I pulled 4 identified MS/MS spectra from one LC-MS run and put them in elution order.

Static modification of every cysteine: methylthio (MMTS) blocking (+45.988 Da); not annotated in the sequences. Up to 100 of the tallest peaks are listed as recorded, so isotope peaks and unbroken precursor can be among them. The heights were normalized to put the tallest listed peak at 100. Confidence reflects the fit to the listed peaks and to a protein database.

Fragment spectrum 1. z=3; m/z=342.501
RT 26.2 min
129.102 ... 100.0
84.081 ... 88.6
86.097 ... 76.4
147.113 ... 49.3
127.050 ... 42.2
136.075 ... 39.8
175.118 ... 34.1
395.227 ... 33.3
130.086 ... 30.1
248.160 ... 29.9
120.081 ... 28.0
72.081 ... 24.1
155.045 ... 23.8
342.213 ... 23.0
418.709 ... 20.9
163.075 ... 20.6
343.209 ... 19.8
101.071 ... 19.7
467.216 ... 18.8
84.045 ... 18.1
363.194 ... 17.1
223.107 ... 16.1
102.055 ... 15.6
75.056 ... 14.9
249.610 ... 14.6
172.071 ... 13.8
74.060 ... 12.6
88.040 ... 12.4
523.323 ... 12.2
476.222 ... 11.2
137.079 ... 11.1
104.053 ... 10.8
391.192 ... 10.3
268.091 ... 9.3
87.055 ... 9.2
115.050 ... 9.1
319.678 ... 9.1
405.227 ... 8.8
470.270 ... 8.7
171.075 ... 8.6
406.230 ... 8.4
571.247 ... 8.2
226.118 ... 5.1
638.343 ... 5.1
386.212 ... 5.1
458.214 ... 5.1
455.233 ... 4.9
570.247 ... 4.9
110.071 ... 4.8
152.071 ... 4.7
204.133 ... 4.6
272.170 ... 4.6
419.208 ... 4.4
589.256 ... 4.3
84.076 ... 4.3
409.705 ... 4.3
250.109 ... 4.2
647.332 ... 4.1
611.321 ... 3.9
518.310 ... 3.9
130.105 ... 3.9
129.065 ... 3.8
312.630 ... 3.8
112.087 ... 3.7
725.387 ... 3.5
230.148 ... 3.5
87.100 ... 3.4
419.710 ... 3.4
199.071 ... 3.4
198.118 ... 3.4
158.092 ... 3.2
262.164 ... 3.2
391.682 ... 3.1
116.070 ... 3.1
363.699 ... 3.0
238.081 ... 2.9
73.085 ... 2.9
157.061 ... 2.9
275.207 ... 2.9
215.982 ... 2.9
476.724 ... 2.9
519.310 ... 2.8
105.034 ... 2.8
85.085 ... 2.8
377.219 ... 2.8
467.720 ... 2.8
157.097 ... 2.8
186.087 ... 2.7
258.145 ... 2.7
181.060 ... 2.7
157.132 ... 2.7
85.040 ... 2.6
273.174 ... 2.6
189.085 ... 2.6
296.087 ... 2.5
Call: GNESDKFTK
Probability: 0.99
Monoisotopic mass: 1024.4825 Da
Cleavages seen: 7 of 8
Protein: S-adenosylmethionine permease SAM3 (SAM3, Q08986)
Organism: Saccharomyces cerevisiae
Precursor neutral mass: 1024.481 Da
Assigned peaks:
74.060	y1++
84.045	Imm-E-H2O
84.081	Imm-K-NH3
85.085	Imm-K-NH3 13C
87.055	Imm-N
88.040	Imm-D
102.055	Imm-E
116.070	y2-NH3++
120.081	Imm-F
129.102	y1-H2O
130.086	y1-NH3
130.105	y1-H2O 13C
147.113	y1
155.045	b2-NH3
172.071	b2
198.118	y3++
230.148	y2-H2O
248.160	y2
262.164	y4++
319.678	y5++
363.194	y6++
363.699	y6++ 13C
377.219	y3-H2O
395.227	y3
418.709	y7-H2O++
419.208	y7-H2O++ 13C
419.710	y7-H2O++ 13C2
476.222	y8-NH3++
476.724	y8-NH3++ 13C
523.323	y4
638.343	y5
725.387	y6

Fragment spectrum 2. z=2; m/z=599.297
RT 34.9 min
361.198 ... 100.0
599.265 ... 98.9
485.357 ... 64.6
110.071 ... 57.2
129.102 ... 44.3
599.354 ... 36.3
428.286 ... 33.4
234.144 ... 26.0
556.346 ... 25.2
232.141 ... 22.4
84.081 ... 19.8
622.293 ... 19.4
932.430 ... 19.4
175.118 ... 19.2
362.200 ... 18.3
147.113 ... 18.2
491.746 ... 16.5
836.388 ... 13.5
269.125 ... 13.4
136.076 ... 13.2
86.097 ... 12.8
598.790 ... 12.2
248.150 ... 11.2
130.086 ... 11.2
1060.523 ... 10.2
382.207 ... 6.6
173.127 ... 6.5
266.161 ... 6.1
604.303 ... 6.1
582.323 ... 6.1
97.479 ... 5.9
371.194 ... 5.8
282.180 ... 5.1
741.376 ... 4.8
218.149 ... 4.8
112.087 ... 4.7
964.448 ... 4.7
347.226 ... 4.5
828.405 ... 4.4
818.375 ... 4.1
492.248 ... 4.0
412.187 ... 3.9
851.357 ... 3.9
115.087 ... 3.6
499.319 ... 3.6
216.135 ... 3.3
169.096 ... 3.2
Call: HKDGSYYLSK
Probability: 0.99
Monoisotopic mass: 1196.5826 Da
Cleavages seen: 5 of 9
Protein: Low-affinity glucose transporter HXT3 (HXT3, P32466)
Organism: Saccharomyces cerevisiae
Precursor neutral mass: 1196.579 Da
Assigned peaks:
84.081	Imm-K-NH3
86.097	Imm-L/I
110.071	Imm-H
129.102	y1-H2O
130.086	y1-NH3
136.076	Imm-Y
147.113	y1
216.135	y2-H2O
234.144	y2
248.150	b2-H2O
266.161	b2
347.226	y3
851.357	b7
932.430	y8
964.448	b8
1060.523	y9

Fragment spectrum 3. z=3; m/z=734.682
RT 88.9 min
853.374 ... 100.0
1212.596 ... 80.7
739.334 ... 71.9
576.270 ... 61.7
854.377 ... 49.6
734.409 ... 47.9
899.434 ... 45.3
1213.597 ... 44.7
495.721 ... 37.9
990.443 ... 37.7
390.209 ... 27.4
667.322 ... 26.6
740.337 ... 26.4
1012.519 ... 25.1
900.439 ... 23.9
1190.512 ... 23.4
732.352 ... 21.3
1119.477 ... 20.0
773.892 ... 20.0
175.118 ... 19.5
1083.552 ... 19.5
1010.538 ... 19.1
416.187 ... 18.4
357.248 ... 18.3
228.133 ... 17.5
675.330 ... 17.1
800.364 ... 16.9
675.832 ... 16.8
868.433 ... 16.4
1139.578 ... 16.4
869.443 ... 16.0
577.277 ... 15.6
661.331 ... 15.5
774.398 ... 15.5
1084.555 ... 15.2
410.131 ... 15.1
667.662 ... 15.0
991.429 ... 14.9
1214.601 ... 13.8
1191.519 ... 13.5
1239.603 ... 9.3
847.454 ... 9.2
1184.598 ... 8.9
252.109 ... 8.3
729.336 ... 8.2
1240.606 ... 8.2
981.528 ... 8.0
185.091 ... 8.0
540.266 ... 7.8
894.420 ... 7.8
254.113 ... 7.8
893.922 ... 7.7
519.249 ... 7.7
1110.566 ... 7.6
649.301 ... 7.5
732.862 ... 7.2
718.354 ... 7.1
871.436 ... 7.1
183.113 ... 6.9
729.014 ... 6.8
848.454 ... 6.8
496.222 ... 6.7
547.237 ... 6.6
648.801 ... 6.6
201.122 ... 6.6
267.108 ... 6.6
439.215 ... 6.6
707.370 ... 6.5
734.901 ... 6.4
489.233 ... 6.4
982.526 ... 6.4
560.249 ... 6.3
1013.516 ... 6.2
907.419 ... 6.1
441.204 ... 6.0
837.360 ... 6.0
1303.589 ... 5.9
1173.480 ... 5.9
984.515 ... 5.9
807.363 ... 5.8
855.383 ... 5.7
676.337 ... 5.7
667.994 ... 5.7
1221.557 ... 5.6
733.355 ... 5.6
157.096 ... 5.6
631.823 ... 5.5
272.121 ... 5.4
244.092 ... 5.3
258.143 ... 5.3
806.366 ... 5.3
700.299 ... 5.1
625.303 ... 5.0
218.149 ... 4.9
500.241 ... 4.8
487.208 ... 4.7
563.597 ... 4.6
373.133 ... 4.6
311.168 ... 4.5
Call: SDGRPWTVIAEHNYGEGSAR
Probability: 0.99
Monoisotopic mass: 2201.0250 Da
Cleavages seen: 13 of 19
Protein: Homocitrate dehydratase, mitochondrial (ACO2, P39533)
Organism: Saccharomyces cerevisiae
Precursor neutral mass: 2201.024 Da
Assigned peaks:
175.118	y1
183.113	int(TV-H2O)
201.122	int(TV)
244.092	int(GEG)
252.109	int(HN)
267.108	int(EH)
390.209	y4
416.187	b4
487.208	y9-NH3++
495.721	y9++
496.222	y9++ 13C
519.249	y5
576.270	y6
577.277	y6 13C
667.322	y18+++
667.662	y18+++ 13C
667.994	y18+++ 13C2
675.330	b12++
675.832	b12++ 13C
676.337	b12++ 13C2
732.352	b13++
739.334	y7
740.337	y7 13C
800.364	b7
853.374	y8
854.377	y8 13C
855.383	y8 13C2
871.436	a8
893.922	y16++
894.420	y16++ 13C
899.434	b8
900.439	b8 13C
984.515	a9
990.443	y9
1012.519	b9
1013.516	b9 13C
1083.552	b10
1084.555	b10 13C
1119.477	y10
1173.480	y11-NH3
1184.598	a11
1190.512	y11
1191.519	y11 13C
1212.596	b11
1213.597	b11 13C
1214.601	b11 13C2
1303.589	y12

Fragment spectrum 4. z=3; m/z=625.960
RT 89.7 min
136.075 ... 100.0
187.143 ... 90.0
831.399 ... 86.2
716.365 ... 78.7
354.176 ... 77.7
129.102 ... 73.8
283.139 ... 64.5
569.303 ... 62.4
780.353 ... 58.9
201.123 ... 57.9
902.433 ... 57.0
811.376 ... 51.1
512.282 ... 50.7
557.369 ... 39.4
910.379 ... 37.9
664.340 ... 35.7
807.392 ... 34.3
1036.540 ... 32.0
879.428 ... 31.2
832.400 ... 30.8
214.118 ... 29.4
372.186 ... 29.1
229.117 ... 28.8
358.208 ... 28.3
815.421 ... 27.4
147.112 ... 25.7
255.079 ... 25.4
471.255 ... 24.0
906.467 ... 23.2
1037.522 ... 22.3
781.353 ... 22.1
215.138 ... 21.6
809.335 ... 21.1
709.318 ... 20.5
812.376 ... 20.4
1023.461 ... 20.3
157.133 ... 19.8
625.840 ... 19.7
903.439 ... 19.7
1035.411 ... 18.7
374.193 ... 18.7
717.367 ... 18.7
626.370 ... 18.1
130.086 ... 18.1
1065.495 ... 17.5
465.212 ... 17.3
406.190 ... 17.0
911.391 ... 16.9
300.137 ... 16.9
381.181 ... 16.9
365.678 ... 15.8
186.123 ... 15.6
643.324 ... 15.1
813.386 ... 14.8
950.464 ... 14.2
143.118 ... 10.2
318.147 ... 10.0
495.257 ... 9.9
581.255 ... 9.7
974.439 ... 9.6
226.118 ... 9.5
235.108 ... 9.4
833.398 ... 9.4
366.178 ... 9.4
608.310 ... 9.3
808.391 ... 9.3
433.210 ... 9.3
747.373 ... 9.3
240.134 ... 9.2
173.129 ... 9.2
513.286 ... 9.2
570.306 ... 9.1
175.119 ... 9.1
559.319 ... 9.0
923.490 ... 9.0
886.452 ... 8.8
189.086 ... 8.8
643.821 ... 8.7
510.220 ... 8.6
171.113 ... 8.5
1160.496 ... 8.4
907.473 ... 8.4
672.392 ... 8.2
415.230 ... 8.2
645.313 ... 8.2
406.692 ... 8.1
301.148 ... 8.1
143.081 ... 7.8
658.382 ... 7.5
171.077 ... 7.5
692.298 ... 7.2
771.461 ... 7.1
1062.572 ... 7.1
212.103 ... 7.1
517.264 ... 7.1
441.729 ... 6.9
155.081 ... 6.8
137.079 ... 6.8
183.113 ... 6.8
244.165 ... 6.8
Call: LAHDLNM(ox)YADFGPGPNK
Probability: 0.99
Monoisotopic mass: 1874.8621 Da
Cleavages seen: 10 of 16
Protein: Protein CWH43 (CWH43, P25618)
Organism: Saccharomyces cerevisiae
Precursor neutral mass: 1874.858 Da
Assigned peaks:
129.102	y1-H2O
130.086	y1-NH3
136.075	Imm-Y
137.079	Imm-Y 13C
147.112	y1
157.133	a2
212.103	int(GPG)
358.208	y3
366.178	int(HDL)
406.190	b7++
406.692	b7++ 13C
415.230	y4
495.257	y5-NH3
512.282	y5
513.286	y5 13C
569.303	y6
570.306	y6 13C
664.340	b6
716.365	y7
717.367	y7 13C
747.373	b7-CH4SO
811.376	b7
812.376	b7 13C
813.386	b7 13C2
831.399	y8
832.400	y8 13C
833.398	y8 13C2
902.433	y9
903.439	y9 13C
974.439	b8
1065.495	y10
1160.496	b10

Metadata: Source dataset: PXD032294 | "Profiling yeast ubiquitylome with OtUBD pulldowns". The sample was taken from Saccharomyces cerevisiae. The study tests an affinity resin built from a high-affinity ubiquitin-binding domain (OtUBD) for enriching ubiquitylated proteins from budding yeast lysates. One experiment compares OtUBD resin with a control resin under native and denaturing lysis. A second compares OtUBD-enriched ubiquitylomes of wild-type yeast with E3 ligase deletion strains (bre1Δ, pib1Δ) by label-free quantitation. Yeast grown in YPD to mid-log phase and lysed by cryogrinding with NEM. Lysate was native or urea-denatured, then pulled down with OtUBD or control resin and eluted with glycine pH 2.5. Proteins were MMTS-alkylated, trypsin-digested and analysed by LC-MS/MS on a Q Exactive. Protein cleavage by trypsin. Instrument | Q Exactive.